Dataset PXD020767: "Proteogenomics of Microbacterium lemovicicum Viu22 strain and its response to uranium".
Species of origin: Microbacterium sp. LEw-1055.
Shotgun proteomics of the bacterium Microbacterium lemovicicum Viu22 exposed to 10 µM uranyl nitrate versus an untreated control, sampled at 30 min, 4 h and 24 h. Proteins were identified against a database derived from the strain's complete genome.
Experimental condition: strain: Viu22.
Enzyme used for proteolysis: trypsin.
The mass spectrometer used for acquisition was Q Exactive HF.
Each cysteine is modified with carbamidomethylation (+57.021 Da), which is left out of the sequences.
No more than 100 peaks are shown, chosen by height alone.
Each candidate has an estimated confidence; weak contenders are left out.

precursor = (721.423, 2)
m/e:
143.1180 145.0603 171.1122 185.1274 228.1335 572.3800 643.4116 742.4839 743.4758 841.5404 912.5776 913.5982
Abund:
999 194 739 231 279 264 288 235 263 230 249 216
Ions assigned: 143.12 is a2, 145.06 is int(GS), 171.11 is b2, 185.13 is int(LA), 228.13 is b3, 572.38 is y6, 643.41 is y7, 742.48 is y8, 841.54 is y9, 912.58 is y10
Assignment: GLGSSGAAVVAGLLAAK (highly likely, 90%)
Modified residues: none
Monoisotopic mass: 1440.8300 Da
Cleavages seen: 7 of 16
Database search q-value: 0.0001
Order not fixed by the main ion series: G1-L2, S4-A7, G12-K17